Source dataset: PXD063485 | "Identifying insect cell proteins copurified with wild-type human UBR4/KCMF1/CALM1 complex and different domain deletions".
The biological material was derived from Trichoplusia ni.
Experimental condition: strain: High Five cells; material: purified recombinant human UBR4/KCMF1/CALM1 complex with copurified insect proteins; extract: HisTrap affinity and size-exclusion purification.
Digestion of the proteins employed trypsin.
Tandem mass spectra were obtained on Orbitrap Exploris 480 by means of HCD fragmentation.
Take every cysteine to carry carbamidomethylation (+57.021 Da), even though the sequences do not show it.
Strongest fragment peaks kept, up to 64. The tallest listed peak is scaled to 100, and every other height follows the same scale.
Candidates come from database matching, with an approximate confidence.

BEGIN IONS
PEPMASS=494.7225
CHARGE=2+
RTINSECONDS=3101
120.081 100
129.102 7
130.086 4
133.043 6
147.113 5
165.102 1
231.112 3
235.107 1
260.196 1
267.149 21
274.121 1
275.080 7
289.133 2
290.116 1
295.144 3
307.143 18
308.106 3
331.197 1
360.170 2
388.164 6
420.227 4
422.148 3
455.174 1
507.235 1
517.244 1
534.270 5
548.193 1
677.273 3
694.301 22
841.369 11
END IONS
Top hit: FFCNICK
Posterior probability: 0.99
Next best: none found
Modifications: only the fixed ones
Monoisotopic mass: 987.4306 Da
Share of listed intensity explained: 95%
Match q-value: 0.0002
From protein: Zinc finger protein Xfin-like (LOC113504581, A0A7E5WRG6)
Protein's organism: Trichoplusia ni
Order taken from the database: none
Peaks accounted for: y(1) (147.113) | y(2) (307.143) | y(3) (420.227) | y(4) (534.270) | y(5) (694.301) | y(6) (841.369) | b(2) (295.144) | b(3) (455.174) | y(1)-H2O (129.102) | y(1)-NH3 (130.086) | y(2)-H2O (289.133) | y(2)-NH3 (290.116) | y(4)-NH3 (517.244) | y(5)-NH3 (677.273) | a(2) (267.149) | IC internal (274.121) | CN internal (275.080) | FC internal (308.106) | CNI internal (388.164) | FCN internal (422.148) | CNIC internal (548.193) | imm F (120.081) | imm C(cam) (133.043)